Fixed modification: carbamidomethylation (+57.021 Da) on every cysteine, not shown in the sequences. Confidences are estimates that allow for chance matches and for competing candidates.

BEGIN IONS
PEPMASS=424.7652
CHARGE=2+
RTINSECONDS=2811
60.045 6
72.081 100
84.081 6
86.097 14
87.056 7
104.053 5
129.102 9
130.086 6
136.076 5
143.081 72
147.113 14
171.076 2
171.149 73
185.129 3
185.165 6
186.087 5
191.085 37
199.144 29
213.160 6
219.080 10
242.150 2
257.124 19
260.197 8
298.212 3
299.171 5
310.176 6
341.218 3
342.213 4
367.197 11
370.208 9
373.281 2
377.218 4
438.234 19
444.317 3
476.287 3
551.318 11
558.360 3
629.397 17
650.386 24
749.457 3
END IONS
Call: VVVLAGYK [very strong]
Mods: none | Error: -1.1 ppm | Observed mass: 847.516 Da
Interpreted peaks:
- immonium V, 72.081
- a2, 171.149
- b2, 199.144
- y6, 650.386
- y4, 438.234
- y1, 147.113
- immonium L/I, 86.097
- y3, 367.197
- y5, 551.318
- y1-H2O, 129.102
- VL-CO internal, 185.165
- y2, 310.176
- y1-NH3, 130.086
- VL internal, 213.160
- immonium K-NH3, 84.081
- immonium Y, 136.076
- b3, 298.212
- y7, 749.457
- VLAG internal, 341.218
- LA internal, 185.129
- LAG internal, 242.150

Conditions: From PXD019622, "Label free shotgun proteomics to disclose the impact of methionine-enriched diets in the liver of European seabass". The sample was sourced from Dicentrarchus labrax. Recorded for this sample: material: liver; time: 85 days of feeding. Digestion protease: trypsin. The instrument in this experiment was Q Exactive.